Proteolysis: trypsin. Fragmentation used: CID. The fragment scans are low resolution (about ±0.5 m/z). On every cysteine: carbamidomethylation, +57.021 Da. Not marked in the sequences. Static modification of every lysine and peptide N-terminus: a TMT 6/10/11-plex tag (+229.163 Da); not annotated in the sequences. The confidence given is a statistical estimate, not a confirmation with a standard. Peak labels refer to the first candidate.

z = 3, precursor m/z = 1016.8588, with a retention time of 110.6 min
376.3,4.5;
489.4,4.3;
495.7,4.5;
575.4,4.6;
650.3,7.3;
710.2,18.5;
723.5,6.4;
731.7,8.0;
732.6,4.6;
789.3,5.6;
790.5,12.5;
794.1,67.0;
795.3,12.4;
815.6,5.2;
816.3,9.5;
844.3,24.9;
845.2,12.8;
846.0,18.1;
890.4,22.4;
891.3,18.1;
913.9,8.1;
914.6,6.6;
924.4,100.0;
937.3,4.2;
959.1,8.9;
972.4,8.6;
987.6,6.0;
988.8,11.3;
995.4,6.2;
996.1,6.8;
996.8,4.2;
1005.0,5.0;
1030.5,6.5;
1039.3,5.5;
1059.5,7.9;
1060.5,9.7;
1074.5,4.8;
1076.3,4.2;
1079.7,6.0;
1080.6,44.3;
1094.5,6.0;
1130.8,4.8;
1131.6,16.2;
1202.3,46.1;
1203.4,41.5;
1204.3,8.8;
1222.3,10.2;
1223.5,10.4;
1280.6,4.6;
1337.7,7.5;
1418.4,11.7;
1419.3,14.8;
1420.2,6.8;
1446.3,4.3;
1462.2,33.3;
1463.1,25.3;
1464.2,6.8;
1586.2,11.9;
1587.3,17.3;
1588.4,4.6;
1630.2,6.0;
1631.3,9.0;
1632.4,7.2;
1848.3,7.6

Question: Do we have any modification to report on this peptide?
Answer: No reportable modification.

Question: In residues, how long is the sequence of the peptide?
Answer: Length: 25 residues.

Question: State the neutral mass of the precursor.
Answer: 3047.555 Da [(m/z − 1.00728) × 3].

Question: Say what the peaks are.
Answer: 376.3 y1 | 489.4 y2 | 650.3 b12^2 | 710.2 y10^2 | 731.7 b13^2 | 789.3 b7 | 794.1 y12^2 | 816.3 b15^2 | 844.3 y5 | 845.2 y5+i | 890.4 b8 | 913.9 b17^2 | 924.4 y14^2 | 972.4 y6 | 995.4 b18^2 | 1059.5 y7 | 1074.5 b10 | 1080.6 y17^2 | 1130.8 y18^2 | 1202.3 b11 | 1203.4 b11+i | 1222.3 y8 | 1223.5 y20^2 | 1280.6 b23^2 | 1418.4 y10 | 1462.2 b13 | 1463.1 b13+i

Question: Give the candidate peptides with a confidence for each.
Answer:
1. SAGASGETPSQPYPAPVYSQPEELK	very strong, 99%

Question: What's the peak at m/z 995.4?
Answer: m/z 995.4 is assigned as b18^2, that is, the first 18 residues (SAGASGETPSQPYPAPVY), charge 2+.

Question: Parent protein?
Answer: Membrane-associated guanylate kinase, WW and PDZ domain-containing protein 2 (Magi2, Q9WVQ1, Mus musculus), residues 259 to 283; it is shared, with other genes numbering 1.